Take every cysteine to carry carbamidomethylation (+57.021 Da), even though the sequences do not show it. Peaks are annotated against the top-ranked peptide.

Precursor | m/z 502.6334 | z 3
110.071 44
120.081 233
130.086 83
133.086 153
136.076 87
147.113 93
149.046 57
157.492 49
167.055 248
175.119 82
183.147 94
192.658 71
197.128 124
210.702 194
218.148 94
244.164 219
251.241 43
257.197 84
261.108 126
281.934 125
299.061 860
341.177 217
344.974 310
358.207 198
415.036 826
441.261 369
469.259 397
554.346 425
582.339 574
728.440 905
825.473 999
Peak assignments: 147.113 y1 | 244.164 y2 | 358.207 y3 | 728.440 y7 | 825.473 y8 | 469.259 b4 | 582.339 b5 | 130.086 y1-NH3 | 341.177 y3-NH3 | 441.261 a4 | 554.346 a5 | 197.128 VP internal | 110.071 imm. H | 120.081 imm. F
Rank 1: FALHLVPSGILNPK (99%)
Modified residues: none
Chemical formula: C72H116N18O17
Calculated monoisotopic mass: 1504.8766 Da
Share of listed intensity explained: 58%
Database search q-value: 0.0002
Measured neutral mass: 1504.878 Da
Stretches of unproven order: F1-H4, S8-L11

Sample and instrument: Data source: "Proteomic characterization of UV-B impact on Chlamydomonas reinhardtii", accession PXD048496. Origin (species): Chlamydomonas reinhardtii. Experimental condition: material: cells, membrane-enriched pellet; treatment: UV-B; time: 16 h; medium: High Salt Medium. Cleavage enzyme: trypsin. Acquired on Q Exactive HF.